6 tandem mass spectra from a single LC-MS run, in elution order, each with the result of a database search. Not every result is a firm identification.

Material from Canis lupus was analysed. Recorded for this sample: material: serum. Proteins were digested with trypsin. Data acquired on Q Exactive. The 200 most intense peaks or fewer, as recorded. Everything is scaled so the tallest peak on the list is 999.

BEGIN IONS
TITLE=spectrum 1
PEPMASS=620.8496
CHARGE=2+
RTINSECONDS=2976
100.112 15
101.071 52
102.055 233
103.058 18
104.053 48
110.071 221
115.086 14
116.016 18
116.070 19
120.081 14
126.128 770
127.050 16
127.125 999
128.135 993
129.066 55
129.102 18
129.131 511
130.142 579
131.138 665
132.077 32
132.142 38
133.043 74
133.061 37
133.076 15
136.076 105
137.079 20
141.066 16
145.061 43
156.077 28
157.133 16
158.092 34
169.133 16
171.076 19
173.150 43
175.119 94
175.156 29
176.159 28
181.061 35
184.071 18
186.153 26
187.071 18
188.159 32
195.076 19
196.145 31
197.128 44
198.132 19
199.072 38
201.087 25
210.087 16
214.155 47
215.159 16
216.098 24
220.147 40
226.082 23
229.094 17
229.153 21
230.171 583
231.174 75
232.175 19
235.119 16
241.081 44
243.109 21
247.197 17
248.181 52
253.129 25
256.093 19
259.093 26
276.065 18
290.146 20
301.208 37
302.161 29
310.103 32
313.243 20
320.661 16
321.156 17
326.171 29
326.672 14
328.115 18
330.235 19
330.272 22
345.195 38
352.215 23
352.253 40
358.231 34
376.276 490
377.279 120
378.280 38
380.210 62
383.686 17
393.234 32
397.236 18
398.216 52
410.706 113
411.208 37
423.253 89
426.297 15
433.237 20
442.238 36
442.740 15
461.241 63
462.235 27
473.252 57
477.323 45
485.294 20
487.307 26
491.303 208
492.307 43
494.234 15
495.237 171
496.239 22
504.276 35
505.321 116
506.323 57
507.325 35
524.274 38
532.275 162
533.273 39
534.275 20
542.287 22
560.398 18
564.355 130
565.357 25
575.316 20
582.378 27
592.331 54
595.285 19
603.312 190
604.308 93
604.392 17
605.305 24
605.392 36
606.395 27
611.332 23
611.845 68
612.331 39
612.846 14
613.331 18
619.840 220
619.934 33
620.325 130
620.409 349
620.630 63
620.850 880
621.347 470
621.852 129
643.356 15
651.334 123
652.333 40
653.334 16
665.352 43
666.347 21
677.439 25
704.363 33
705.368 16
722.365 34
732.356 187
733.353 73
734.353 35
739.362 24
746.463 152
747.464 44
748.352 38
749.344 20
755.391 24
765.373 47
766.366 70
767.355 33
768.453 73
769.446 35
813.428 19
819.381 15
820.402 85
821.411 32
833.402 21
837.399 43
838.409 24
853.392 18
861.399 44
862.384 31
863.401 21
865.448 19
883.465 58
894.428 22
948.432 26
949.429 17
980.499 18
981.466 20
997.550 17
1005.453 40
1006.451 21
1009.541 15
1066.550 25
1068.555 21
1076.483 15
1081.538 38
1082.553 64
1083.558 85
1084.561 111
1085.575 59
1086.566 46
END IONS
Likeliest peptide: no confident match

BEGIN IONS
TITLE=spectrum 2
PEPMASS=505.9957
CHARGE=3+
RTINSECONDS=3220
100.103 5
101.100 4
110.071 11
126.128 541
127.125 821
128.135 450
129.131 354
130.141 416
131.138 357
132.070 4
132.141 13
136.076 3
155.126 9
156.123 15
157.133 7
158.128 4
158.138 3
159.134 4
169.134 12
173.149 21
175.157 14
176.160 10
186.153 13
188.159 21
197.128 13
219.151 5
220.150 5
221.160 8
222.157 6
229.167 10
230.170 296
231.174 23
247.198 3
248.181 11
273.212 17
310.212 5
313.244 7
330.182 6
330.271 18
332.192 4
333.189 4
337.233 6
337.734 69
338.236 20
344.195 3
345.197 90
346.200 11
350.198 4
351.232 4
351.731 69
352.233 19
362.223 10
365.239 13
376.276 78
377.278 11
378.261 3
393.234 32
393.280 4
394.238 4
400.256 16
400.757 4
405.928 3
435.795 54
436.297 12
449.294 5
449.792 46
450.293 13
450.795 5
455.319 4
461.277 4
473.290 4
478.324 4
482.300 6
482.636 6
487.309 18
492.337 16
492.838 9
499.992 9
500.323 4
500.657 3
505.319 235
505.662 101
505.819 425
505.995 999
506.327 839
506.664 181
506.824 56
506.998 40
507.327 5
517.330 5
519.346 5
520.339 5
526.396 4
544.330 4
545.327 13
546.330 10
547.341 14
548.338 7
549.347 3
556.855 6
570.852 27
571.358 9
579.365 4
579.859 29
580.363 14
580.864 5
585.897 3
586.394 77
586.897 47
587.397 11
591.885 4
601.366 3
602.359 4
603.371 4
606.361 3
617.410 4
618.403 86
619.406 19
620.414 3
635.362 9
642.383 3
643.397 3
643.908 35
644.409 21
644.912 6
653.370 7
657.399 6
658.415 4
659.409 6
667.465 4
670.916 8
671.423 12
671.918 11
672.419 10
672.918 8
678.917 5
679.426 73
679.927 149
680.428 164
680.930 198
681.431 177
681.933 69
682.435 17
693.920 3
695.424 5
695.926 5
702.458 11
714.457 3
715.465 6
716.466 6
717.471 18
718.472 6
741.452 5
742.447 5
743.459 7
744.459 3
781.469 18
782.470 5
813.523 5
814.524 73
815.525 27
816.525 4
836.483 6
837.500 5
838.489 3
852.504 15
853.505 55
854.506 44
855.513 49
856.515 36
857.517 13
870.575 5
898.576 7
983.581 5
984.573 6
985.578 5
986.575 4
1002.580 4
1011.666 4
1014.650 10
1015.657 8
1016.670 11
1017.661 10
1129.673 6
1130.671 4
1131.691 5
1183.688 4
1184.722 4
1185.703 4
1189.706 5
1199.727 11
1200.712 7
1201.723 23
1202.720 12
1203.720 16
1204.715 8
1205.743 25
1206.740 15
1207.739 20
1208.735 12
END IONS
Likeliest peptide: no confident match

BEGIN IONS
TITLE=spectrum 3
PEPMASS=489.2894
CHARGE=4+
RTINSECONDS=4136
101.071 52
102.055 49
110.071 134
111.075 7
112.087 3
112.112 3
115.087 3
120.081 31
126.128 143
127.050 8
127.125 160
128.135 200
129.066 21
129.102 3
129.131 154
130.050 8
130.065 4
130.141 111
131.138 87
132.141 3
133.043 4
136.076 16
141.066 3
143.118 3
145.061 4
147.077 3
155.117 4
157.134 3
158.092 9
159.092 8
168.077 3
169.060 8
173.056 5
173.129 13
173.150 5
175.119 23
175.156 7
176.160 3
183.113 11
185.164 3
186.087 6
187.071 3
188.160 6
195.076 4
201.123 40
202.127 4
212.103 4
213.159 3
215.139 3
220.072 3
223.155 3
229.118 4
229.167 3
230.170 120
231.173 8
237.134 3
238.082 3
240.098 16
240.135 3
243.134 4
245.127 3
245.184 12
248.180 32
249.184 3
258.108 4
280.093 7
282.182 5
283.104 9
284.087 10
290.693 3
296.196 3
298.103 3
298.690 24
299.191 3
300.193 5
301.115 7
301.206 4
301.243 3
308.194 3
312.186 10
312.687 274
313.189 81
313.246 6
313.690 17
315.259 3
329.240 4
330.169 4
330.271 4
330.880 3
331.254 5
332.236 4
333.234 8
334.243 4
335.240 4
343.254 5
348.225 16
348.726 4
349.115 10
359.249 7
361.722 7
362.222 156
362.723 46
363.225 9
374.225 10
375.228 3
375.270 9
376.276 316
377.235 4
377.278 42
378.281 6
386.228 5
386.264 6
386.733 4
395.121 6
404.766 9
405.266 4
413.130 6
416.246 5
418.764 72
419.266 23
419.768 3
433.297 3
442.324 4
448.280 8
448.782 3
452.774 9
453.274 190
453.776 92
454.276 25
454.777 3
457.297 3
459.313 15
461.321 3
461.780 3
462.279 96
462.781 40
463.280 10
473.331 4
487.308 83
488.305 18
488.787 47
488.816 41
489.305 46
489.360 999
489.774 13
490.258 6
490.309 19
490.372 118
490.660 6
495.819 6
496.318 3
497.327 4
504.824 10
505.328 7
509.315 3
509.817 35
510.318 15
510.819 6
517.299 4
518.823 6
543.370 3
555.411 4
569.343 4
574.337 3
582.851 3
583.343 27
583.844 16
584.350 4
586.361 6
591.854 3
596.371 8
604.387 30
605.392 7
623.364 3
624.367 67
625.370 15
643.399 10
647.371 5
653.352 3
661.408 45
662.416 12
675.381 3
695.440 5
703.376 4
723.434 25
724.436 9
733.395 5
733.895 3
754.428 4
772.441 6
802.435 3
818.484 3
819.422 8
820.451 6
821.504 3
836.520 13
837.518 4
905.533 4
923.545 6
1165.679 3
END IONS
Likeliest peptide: (tmt)-SGIHVLSIEQGDLK(tmt)
Reliability: firm
Mods: a TMT 6/10/11-plex tag on the N-terminus and a TMT 6/10/11-plex tag on K14; Order not shown by the fragments: S1-G2
Peak labels:
- 376.28: y1+
- 312.69: b4++
- 128.14: reporter ion
- 453.27: b7-H2O++
- 127.13: reporter ion
- 362.22: b5++
- 129.13: reporter ion
- 126.13: reporter ion
- 110.07: imm(H)
- 230.17: tag ion
- 130.14: reporter ion
- 462.28: b7++
- 453.78: b7-H2O++ 13C
- 131.14: reporter ion
- 487.31: b3+
- 313.19: b4++ 13C
- 418.76: b6++
- 624.37: b4+
- 101.07: imm(Q)
- 102.06: imm(E)
- 362.72: b5++ 13C
- 661.41: y4+
- 377.28: y1+ 13C
- 462.78: b7++ 13C
- 201.12: int. LS
- 509.82: b8-H2O++
- 604.39: y3+
- 583.34: b9++
- 454.28: b7-H2O++ 13C2
- 723.43: b5+
- 419.27: b6++ 13C
- 313.69: b4++ 13C2
- 240.10: int. EQ-H2O
- 583.84: b9++ 13C
- 625.37: b4+ 13C
- 459.31: a3+
- 510.32: b8-H2O++ 13C
- 173.13: int. LS-CO
- 836.52: b6+
- 245.18: y2++
- 662.42: y4+ 13C
- 183.11: int. LS-H2O
- 643.40: y4-H2O+
- 374.23: b2+
- 463.28: b7++ 13C2
- 363.23: b5++ 13C2
- 724.44: b5+ 13C
- 158.09: int. QG-CO
- 596.37: a4+
- 231.17: tag ion 13C
- 359.25: y1-NH3+
- 301.12: int. QGD
- 605.39: y3+ 13C
- 111.08: imm(H) 13C
- 923.55: b7+
- 772.44: y5-NH3+
- 510.82: b8-H2O++ 13C2
- 378.28: y1+ 13C2
- 186.09: int. QG
- 518.82: b8++
- 386.23: y5-H2O++
- 300.19: int. VLS
- 733.40: b12++
- 173.06: int. GD
- 647.37: b10++
- 695.44: a5+
- 282.18: int. VLS-H2O
- 905.53: b7-H2O+
- 386.73: y5-H2O++ 13C
- 243.13: int. IE
- 202.13: int. LS 13C
- 258.11: int. EQ
- 145.06: int. GD-CO
- 229.12: int. DL
- 584.35: b9++ 13C2
- 837.52: b6+ 13C
- 330.17: int. SIE
- 237.13: int. HV
- 419.77: b6++ 13C2
- 132.14: reporter ion 13C
- 733.90: b12++ 13C
- 185.16: int. VL-CO
- 215.14: int. IE-CO
- 1165.68: b9+
- 454.78: b7-H2O++ 13C3
- 375.23: b2+ 13C
- 213.16: int. VL
- 574.34: b9-H2O++

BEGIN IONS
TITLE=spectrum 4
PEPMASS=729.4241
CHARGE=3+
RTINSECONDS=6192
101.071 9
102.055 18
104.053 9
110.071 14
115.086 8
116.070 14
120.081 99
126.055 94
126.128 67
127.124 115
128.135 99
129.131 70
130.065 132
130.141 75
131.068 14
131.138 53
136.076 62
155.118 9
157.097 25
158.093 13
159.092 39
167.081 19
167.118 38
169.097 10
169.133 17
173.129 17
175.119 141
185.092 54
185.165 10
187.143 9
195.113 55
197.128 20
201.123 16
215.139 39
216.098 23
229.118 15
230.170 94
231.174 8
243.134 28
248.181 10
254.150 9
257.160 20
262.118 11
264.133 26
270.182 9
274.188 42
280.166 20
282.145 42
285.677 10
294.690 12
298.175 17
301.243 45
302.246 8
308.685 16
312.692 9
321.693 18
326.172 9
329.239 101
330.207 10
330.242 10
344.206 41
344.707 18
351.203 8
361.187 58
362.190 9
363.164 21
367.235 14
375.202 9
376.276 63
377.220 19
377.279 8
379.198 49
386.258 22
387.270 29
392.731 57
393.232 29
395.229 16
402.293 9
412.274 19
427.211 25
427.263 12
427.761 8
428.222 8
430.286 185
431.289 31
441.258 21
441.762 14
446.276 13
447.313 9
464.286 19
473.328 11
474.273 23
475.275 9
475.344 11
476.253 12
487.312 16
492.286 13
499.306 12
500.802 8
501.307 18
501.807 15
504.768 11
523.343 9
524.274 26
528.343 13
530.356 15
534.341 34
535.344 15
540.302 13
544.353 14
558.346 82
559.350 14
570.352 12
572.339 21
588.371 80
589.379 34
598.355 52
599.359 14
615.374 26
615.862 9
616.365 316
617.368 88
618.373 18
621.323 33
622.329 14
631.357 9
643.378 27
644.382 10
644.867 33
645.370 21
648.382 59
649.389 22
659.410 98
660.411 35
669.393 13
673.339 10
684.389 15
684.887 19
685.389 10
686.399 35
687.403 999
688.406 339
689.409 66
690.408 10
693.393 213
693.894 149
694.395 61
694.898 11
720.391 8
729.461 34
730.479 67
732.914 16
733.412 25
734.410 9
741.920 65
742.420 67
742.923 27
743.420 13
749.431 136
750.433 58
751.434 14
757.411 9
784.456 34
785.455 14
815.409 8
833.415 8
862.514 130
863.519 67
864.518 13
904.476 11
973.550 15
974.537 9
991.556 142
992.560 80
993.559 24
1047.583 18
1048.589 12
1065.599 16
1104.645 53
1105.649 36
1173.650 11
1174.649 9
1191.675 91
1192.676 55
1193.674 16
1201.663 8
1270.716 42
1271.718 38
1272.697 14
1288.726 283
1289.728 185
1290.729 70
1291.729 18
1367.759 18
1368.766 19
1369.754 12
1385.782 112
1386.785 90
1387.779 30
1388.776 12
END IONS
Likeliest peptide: no confident match

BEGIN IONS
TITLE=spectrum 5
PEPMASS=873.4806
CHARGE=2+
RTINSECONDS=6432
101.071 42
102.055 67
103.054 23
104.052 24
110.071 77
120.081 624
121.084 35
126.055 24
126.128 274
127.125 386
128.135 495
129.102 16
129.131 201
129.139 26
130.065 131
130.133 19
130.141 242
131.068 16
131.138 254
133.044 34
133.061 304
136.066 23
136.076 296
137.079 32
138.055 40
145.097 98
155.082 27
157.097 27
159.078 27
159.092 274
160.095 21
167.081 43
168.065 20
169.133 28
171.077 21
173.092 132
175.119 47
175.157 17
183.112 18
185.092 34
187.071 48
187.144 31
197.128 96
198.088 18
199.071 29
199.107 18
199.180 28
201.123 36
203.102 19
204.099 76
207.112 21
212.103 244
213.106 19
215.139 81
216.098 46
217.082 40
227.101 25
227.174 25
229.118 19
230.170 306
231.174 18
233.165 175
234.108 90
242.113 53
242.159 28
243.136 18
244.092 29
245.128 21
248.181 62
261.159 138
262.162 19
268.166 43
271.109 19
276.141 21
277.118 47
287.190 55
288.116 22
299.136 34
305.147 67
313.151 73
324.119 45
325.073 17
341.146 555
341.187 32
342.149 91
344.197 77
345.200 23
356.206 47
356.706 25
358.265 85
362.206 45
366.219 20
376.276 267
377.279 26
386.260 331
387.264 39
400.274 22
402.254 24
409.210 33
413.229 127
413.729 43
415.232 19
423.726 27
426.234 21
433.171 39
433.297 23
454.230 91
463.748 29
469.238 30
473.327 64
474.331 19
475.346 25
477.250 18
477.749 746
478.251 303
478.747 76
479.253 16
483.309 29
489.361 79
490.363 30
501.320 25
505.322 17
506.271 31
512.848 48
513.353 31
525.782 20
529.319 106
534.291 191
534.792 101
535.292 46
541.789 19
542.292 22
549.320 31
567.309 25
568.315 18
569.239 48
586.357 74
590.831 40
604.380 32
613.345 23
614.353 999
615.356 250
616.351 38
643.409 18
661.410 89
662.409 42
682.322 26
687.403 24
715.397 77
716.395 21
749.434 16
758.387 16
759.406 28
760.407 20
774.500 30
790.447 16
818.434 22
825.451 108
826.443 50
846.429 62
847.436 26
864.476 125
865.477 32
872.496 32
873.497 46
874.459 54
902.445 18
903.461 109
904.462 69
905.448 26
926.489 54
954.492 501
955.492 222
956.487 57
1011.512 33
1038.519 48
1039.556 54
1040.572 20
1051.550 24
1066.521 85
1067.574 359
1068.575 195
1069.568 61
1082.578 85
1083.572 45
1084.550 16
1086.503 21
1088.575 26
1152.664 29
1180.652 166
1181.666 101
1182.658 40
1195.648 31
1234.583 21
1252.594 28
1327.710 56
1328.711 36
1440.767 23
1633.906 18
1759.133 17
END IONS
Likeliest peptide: unassigned

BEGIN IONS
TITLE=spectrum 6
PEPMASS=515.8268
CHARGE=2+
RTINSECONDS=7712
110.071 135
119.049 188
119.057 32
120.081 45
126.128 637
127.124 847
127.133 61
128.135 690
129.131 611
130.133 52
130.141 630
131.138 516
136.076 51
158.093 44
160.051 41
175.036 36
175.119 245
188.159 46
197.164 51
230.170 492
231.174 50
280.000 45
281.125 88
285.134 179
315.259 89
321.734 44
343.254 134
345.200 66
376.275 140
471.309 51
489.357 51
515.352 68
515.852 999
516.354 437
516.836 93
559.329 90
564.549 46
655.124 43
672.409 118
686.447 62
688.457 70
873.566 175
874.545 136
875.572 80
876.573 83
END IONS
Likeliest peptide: no confident match